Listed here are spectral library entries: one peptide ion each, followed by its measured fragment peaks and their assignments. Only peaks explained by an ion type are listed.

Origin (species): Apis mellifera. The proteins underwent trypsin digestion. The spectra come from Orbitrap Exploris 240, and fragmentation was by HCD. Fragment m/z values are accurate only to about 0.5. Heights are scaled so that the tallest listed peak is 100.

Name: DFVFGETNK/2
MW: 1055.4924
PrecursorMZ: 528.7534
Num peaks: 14
120.2 72 imm F
129.2 36 y1-18
147.2 28 y1
235.2 100 a2
243.2 18 y2-18
261.3 22 y2
263.1 53 b2
344.2 15 b3-18 or y3-18
345.2 23 y3-17
362.2 23 b3 or y3
548.4 24 y5 or b5-18
695.4 34 y6
696.4 12 y6 13C
794.5 12 y7
Match confidence: almost certain

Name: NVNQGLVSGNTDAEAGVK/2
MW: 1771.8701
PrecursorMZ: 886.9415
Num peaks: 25
147.2 16 y1
186.2 100 a2
214.2 53 b2
228.2 16 y2-18
300.2 36 a3
303.3 31 y3
311.2 21 b3-17
328.1 19 b3
374.2 56 y4
439.3 19 b4-17
456.3 22 b4
495.2 19 b5-18
503.3 22 y5
513.3 23 b5
574.3 41 y6
626.4 19 b6
869.5 24 b9
961.5 32 y10
962.5 18 y10 13C
1048.6 88 y11
1049.6 28 y11 13C
1147.6 46 y12
1148.7 19 y12 13C
1317.8 28 y14
1318.7 19 y14 13C
Match confidence: almost certain